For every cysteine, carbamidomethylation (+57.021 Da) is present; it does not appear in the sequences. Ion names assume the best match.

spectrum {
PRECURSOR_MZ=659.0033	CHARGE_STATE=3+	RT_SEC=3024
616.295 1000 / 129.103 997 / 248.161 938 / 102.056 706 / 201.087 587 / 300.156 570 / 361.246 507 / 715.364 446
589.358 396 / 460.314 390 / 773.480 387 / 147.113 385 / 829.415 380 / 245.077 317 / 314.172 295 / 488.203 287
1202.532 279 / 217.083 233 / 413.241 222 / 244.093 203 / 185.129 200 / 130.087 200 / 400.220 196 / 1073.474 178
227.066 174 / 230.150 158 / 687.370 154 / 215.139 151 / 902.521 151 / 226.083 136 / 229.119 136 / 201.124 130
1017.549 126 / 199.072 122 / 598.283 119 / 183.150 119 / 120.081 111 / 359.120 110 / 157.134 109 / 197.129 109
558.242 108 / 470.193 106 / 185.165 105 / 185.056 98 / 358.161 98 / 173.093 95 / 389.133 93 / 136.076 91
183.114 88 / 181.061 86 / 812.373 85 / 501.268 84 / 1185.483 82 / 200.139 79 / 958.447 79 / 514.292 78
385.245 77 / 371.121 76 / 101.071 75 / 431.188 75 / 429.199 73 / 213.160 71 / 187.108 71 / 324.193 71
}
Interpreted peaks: 147.113 (y1 +K), 248.161 (y2 +T), 361.246 (y3 +I), 460.314 (y4 +V), 589.358 (y5 +E), 773.480 (y7 +LA), 902.521 (y8 +E), 1017.549 (y9 +D), 400.220 (b4), 501.268 (b5 +T), 616.295 (b6 +D), 715.364 (b7 +V), 829.415 (b8 +N), 958.447 (b9 +E), 1073.474 (b10 +D), 129.103 (y1-H2O), 130.087 (y1-NH3), 230.150 (y2-H2O), 598.283 (b6-H2O), 812.373 (b8-NH3), 687.370 (a7), 157.134 (int. LA-CO), 173.093 (int. AE-CO), 185.129 (int. LA), 185.165 (int. VI-CO), 197.129 (int. IT-H2O), 199.072 (int. DT-H2O), 201.087 (int. AE), 201.124 (int. EV-CO), 213.160 (int. VI), 215.139 (int. IT), 217.083 (int. DT), 226.083 (int. NE-H2O), 227.066 (int. ED-H2O), 229.119 (int. EV), 244.093 (int. NE), 245.077 (int. ED), 300.156 (int. AEV), 314.172 (int. ELA), 358.161 (int. DEL), 359.120 (int. NED), 389.133 (int. GDTD), 413.241 (int. LAEV), 429.199 (int. DELA), 102.056 (imm(E))
Possible peptides:
- KVGDTDVNEDELAEVITK: 99%
Calculated monoisotopic mass: 1973.9793 Da | Precursor mass error: +4.4 ppm | Matched intensity: 86% | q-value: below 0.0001 | Measured neutral mass: 1973.988 Da | Residues whose order the peaks leave open: K1-D4, L12-A13

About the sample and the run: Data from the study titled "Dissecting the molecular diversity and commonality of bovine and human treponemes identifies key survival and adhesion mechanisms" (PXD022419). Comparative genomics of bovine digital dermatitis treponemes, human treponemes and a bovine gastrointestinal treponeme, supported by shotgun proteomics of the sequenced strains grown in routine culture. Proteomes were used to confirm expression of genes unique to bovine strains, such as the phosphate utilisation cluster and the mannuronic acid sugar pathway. Experimental condition: material: cell pellet. Proteolysis: trypsin. Spectra were acquired on Q Exactive.